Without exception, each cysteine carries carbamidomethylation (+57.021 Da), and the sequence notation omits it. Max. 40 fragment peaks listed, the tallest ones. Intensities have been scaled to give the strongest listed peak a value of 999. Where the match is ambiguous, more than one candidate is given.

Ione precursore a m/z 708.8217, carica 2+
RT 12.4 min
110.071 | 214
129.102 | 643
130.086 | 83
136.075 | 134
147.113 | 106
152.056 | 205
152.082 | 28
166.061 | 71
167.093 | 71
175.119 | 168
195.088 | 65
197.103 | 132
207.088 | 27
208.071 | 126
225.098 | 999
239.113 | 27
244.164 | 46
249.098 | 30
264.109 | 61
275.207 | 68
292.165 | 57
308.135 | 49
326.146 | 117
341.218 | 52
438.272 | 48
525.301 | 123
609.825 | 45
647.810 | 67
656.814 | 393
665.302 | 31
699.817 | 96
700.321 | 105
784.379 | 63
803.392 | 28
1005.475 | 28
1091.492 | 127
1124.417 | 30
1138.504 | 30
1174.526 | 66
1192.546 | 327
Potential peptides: {"SHTSSNYDSYKK": 0.99}
Elemental formula: C60H89N17O23
Share of listed intensity explained: 70%
Backbone bonds with an ion: 8 of 11
Protein match: Cyclin-dependent kinase 12 (CDK12, Q9NYV4)
Order taken from the database: S4-N6, Y7-D8
What each peak is: 110.07 -> imm. H, 129.10 -> y1-H2O, 130.09 -> y1-NH3, 136.08 -> imm. Y, 147.11 -> y1, 197.10 -> a2, 207.09 -> b2-H2O, 225.10 -> b2, 239.11 -> int HT, 275.21 -> y2, 292.17 -> int YK, 308.14 -> b3-H2O, 326.15 -> b3, 438.27 -> y3, 525.30 -> y4, 665.30 -> y11++, 699.82 -> prec-H2O++, 700.32 -> prec-H2O++ 13C, 803.39 -> y6, 1091.49 -> y9, 1124.42 -> b10-H2O, 1174.53 -> y10-H2O, 1192.55 -> y10

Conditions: The sample analysed here came from Homo sapiens. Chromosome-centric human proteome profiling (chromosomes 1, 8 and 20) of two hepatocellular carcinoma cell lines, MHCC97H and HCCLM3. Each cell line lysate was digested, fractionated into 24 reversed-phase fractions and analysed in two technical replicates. Experimental condition: run type: fraction series; strain: MHCC97H; material: cells; health: hepatocellular carcinoma; method: Q Exactive, data-dependent LC-MS/MS. Method used for fragmentation: HCD.